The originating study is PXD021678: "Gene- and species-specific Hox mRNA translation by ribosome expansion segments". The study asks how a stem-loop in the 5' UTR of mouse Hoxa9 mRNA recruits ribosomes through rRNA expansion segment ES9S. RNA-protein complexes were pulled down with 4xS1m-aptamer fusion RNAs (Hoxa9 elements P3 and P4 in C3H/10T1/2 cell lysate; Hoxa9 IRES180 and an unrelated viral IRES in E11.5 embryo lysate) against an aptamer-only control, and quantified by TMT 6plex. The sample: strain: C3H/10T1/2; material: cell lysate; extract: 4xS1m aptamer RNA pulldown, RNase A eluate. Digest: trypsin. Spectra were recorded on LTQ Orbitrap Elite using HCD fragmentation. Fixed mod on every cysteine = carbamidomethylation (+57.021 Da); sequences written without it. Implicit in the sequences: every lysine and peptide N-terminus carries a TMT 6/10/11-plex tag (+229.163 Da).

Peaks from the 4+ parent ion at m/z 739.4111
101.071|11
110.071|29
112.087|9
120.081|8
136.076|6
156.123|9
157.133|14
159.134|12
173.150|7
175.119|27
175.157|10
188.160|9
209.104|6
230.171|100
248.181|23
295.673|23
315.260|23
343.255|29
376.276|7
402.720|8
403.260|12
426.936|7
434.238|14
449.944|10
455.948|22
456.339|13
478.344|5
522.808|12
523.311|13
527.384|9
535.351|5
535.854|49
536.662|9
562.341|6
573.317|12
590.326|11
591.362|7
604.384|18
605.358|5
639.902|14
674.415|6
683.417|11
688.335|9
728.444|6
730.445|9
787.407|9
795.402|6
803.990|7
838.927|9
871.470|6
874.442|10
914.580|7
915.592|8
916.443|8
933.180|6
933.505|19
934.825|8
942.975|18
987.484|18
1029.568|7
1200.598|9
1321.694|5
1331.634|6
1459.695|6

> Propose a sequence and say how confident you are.
* IIAAKDHASIQMNVAEVDRTTGR (0.99)

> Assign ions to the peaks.
m/z 101.071: imm Q
m/z 110.071: imm H
m/z 112.087: imm R-NH3
m/z 175.119: y1
m/z 209.104: internal-HA
m/z 230.171: intact tag
m/z 295.673: y5++
m/z 315.260: a1
m/z 343.255: b1
m/z 402.720: y7++
m/z 403.260: b7+++
m/z 426.936: b8+++
m/z 434.238: y4
m/z 455.948: b9+++
m/z 456.339: b2
m/z 478.344: b5++
m/z 527.384: b3
m/z 535.854: b6++
m/z 573.317: y5-NH3
m/z 604.384: b7++
m/z 639.902: b8++
m/z 674.415: b9-H2O++
m/z 683.417: b9++
m/z 688.335: y6-NH3
m/z 787.407: y7-NH3
m/z 795.402: y14++
m/z 803.990: b11++
m/z 838.927: y15++
m/z 871.470: y22+++
m/z 874.442: y16++
m/z 916.443: y8-NH3
m/z 942.975: y17++
m/z 987.484: y9-NH3
m/z 1200.598: y11-NH3
m/z 1331.634: y12-NH3
m/z 1459.695: y13-NH3

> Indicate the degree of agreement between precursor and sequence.
Calculated m/z 739.4116 implies an error of -0.7 ppm.

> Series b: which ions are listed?
b1, b2, b3, b5, b6, b7, b8, b9 and b11.

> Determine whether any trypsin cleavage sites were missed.
Cleavage was missed after K5 and R19, for a total of 2.